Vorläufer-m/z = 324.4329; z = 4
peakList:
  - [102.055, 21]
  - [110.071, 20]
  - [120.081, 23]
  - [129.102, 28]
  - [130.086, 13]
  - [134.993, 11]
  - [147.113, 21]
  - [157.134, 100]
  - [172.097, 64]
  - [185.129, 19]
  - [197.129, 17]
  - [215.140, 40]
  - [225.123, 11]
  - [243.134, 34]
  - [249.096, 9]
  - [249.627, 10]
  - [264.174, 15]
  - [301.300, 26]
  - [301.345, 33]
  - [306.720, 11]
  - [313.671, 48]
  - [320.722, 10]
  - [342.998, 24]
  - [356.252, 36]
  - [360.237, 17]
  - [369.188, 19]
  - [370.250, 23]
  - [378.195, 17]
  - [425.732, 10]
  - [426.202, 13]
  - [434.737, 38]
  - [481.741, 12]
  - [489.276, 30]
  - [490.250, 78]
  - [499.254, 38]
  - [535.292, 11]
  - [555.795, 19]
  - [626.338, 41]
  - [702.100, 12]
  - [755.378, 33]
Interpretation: LALELEHERGK
Est. probability: 99%
Mods: none; Formula: C56H95N17O18; Calculated mass: 1293.7041 Da; Mass error: -1.2 ppm; Intensity explained: 66%; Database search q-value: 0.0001; Observed mass: 1293.702 Da; Stretches of unproven order: L1-A2, R9-G10
Assigned peaks:
147.113  y1
360.237  y3
489.276  y4
626.338  y5
313.671  y5(2+)
755.378  y6
378.195  y6(2+)
434.737  y7(2+)
499.254  y8(2+)
555.795  y9(2+)
185.129  b2
129.102  y1-18
130.086  y1-17
369.188  y6-18(2+)
425.732  y7-18(2+)
490.250  y8-18(2+)
157.134  a2
215.140  int. LE-28
225.123  int. LE-18
243.134  int. LE
102.055  imm E
110.071  imm H

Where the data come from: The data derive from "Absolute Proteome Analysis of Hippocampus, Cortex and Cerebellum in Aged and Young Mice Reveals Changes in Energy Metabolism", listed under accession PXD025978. Species: Mus musculus. The sample: strain: C57BL/10J; extract: SDS lysate, MED FASP LysC and trypsin digest. Digestion protease: trypsin. Note that the data were acquired on Q Exactive HF with HCD fragmentation.